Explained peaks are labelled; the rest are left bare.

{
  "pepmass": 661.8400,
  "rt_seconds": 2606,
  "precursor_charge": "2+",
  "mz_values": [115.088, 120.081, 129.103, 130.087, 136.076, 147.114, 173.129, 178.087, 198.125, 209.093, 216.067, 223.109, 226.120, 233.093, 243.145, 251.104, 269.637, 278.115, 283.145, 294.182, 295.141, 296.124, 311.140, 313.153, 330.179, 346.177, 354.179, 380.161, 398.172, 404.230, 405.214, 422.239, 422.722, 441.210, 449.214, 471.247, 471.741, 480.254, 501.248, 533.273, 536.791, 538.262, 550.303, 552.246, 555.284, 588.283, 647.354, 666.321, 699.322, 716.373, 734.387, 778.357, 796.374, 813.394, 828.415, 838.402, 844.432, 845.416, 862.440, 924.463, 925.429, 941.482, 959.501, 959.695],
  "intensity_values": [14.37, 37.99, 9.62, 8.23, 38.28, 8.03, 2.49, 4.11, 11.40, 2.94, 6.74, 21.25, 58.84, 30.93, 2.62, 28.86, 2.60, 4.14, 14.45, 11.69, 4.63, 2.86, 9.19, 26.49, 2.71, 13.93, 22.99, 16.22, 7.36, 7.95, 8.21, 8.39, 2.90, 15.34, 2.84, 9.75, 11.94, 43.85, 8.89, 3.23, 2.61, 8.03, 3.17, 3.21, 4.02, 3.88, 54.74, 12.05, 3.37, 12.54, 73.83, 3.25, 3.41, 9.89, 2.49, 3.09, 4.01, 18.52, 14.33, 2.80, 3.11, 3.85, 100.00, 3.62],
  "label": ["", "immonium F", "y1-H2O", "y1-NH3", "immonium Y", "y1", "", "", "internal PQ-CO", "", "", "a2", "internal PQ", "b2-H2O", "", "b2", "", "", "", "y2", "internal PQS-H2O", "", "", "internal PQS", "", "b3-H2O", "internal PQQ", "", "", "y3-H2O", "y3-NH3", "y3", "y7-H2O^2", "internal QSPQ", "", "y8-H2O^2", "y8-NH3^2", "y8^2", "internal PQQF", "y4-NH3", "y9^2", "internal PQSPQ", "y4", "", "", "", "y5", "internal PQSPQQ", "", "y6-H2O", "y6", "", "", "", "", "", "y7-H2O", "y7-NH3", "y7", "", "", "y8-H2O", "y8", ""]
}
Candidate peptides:
- YSLPQSPQQFK [high, 90%]
Formula: C61H91N15O18; Error: -0.9 ppm; Intensity explained: 84%; Species: Homo sapiens; Neutral mass: 1321.665 Da; Stretches of unproven order: Y1-S2

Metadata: The sample analysed here came from Homo sapiens. Tandem mass spectra were obtained by HCD.